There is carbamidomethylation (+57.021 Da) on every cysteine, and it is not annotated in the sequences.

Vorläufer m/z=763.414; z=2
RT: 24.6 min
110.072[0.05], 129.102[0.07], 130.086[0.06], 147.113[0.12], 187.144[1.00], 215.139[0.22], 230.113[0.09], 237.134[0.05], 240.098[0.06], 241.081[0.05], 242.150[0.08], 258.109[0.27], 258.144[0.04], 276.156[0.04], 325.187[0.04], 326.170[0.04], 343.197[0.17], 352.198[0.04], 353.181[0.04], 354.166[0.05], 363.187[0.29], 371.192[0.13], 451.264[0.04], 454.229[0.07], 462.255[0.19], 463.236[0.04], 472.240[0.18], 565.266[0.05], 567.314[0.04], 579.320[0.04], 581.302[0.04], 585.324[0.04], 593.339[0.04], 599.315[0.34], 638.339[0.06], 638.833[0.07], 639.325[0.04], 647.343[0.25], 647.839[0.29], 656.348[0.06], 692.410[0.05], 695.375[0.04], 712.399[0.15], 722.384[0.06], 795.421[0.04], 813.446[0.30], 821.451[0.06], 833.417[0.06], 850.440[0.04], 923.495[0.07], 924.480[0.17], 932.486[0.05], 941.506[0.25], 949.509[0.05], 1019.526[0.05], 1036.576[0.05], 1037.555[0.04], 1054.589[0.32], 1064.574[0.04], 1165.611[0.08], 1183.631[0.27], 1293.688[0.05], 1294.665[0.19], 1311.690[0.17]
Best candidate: TIQELQTLHVSEK
Confidence: confident, 99%
Modified residues: none
Molecular formula: C66H112N18O23
Theoretical neutral mass: 1524.8148 Da
Intensity explained: 88%
From protein: Apolipoprotein B-100 (APOB, A0A8M1F8I6)
Protein positions: 321-333
Observed mass: 1524.813 Da
Stretches of unproven order: T1-I2
Matched peaks: imm. H at 110.072 | y1-H2O at 129.102 | y1-NH3 at 130.086 | y1 at 147.113 | a2 at 187.144 | b2 at 215.139 | internal QT at 230.113 | internal HV at 237.134 | internal QE-H2O at 240.098 | internal IQ at 242.150 | internal QE at 258.109 | y2-H2O at 258.144 | y2 at 276.156 | b3-H2O at 325.187 | b3-NH3 at 326.170 | b3 at 343.197 | internal TLH at 352.198 | internal IQE-H2O at 353.181 | y3 at 363.187 | internal IQE at 371.192 | internal TLHV at 451.264 | b4-H2O at 454.229 | y4 at 462.255 | b4 at 472.240 | b5-H2O at 567.314 | y5-H2O at 581.302 | b5 at 585.324 | y5 at 599.315 | y11-H2O++ at 647.343 | y11-NH3++ at 647.839 | y11++ at 656.348 | b6-H2O at 695.375 | y6 at 712.399 | y7 at 813.446 | y8-H2O at 923.495 | y8-NH3 at 924.480 | y8 at 941.506 | y9-H2O at 1036.576 | y9-NH3 at 1037.555 | y9 at 1054.589 | b9 at 1064.574 | y10-H2O at 1165.611 | y10 at 1183.631 | y11-H2O at 1293.688 | y11-NH3 at 1294.665 | y11 at 1311.690

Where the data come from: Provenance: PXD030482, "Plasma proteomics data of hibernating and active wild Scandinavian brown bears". Species: Ursus arctos arctos. EDTA plasma denatured with deoxycholate, reduced, alkylated, 50K MWCO filtration, permeate trypsin digested, StageTip desalted; nanoLC (C18, 60 min gradient) Q Exactive HF, data-dependent top-20 HCD, positive mode. Sample details: material: blood plasma (EDTA); extract: 50K MWCO filter permeate. The digesting enzyme was trypsin. MS2 spectra: HCD, acquired on Q Exactive HF.